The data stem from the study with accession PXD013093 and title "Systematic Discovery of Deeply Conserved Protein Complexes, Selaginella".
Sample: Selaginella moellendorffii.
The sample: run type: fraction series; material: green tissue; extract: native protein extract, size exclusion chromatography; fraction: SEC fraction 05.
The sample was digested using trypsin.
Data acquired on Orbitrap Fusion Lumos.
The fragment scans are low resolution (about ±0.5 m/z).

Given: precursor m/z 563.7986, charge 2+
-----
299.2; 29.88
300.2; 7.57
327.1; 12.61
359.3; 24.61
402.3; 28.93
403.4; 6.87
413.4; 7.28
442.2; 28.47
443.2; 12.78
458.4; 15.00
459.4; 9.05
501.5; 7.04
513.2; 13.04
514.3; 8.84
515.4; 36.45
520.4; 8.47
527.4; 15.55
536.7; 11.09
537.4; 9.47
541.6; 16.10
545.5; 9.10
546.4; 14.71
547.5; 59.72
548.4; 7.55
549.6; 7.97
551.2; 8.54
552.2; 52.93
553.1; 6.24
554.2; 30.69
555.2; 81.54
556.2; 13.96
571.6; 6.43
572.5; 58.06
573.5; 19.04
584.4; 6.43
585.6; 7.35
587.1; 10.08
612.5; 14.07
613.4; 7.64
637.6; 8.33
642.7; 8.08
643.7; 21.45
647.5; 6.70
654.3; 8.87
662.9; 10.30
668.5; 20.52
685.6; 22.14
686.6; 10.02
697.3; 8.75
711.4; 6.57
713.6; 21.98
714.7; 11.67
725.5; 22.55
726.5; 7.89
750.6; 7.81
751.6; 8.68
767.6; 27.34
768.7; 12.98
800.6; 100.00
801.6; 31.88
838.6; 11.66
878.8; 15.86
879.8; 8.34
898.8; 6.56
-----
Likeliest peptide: YYDLGILNR [confident, 99%]
PTMs: none
Chemical formula: C52H79N13O15
Calculated monoisotopic mass: 1125.5819 Da
Share of listed intensity explained: 48%
Cleavages seen: 6 of 8
Neutral mass: 1125.583 Da
Stretches of unproven order: N8-R9
Ion assignments:
-----
299.2; 29.88 [a_2+]
300.2; 7.57 [unknown]
327.1; 12.61 [b_2+]
359.3; 24.61 [unknown]
402.3; 28.93 [y_3+]
403.4; 6.87 [y_3+ isotope]
413.4; 7.28 [unknown]
442.2; 28.47 [b_3+]
443.2; 12.78 [unknown]
458.4; 15.00 [unknown]
459.4; 9.05 [unknown]
501.5; 7.04 [unknown]
513.2; 13.04 [unknown]
514.3; 8.84 [unknown]
515.4; 36.45 [y_4+]
520.4; 8.47 [unknown]
527.4; 15.55 [unknown]
536.7; 11.09 [unknown]
537.4; 9.47 [b_4-H2O+]
541.6; 16.10 [unknown]
545.5; 9.10 [unknown]
546.4; 14.71 [unknown]
547.5; 59.72 [unknown]
548.4; 7.55 [unknown]
549.6; 7.97 [unknown]
551.2; 8.54 [unknown]
552.2; 52.93 [unknown]
553.1; 6.24 [unknown]
554.2; 30.69 [unknown]
555.2; 81.54 [p-H2O++]
556.2; 13.96 [unknown]
571.6; 6.43 [unknown]
572.5; 58.06 [y_5+]
573.5; 19.04 [y_5+ isotope]
584.4; 6.43 [a_5+]
585.6; 7.35 [unknown]
587.1; 10.08 [unknown]
612.5; 14.07 [b_5+]
613.4; 7.64 [unknown]
637.6; 8.33 [unknown]
642.7; 8.08 [unknown]
643.7; 21.45 [unknown]
647.5; 6.70 [unknown]
654.3; 8.87 [unknown]
662.9; 10.30 [unknown]
668.5; 20.52 [y_6-NH3+]
685.6; 22.14 [y_6+]
686.6; 10.02 [y_6+ isotope]
697.3; 8.75 [unknown]
711.4; 6.57 [unknown]
713.6; 21.98 [unknown]
714.7; 11.67 [unknown]
725.5; 22.55 [b_6+]
726.5; 7.89 [b_6+ isotope]
750.6; 7.81 [unknown]
751.6; 8.68 [unknown]
767.6; 27.34 [unknown]
768.7; 12.98 [unknown]
800.6; 100.00 [y_7+]
801.6; 31.88 [y_7+ isotope]
838.6; 11.66 [b_7+]
878.8; 15.86 [unknown]
879.8; 8.34 [unknown]
898.8; 6.56 [unknown]
-----